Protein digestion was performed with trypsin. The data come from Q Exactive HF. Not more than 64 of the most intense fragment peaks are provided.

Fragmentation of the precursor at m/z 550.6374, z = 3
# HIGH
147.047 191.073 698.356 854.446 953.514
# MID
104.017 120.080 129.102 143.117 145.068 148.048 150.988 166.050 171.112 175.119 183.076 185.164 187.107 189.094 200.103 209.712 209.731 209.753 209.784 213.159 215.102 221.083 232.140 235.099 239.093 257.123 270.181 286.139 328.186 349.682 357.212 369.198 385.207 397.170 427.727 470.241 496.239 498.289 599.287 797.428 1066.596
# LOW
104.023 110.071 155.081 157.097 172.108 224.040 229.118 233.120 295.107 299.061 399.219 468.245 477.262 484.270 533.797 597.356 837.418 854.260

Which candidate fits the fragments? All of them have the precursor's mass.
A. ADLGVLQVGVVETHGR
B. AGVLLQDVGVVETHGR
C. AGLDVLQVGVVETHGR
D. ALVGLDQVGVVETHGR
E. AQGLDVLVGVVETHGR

Best fit: E

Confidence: near certain
Fragment assignments:
ion	m/z
imm(H)	110.071
int(VG-CO)	129.102
int(GL-CO)	143.117
int(VG)	157.097
int(GL)	171.112
a2	172.108
y1	175.119
b2-NH3	183.076
int(VL-CO)	185.164
int(DV-CO)	187.107
b2	200.103
int(VL)	213.159
int(DV)	215.102
int(LD)	229.118
y2	232.140
b3	257.123
int(LVG)	270.181
int(GLD)	286.139
int(LDV)	328.186
y6 2+	349.682
y3	369.198
int(GLDV)	385.207
y7 2+	399.219
y8 2+	427.727
y4	470.241
y9 2+	477.262
y14 3+	484.270
y10 2+	533.797
y5	599.287
y6	698.356
y7	797.428
y8-NH3	837.418
y8	854.446
y9	953.514
y10	1066.596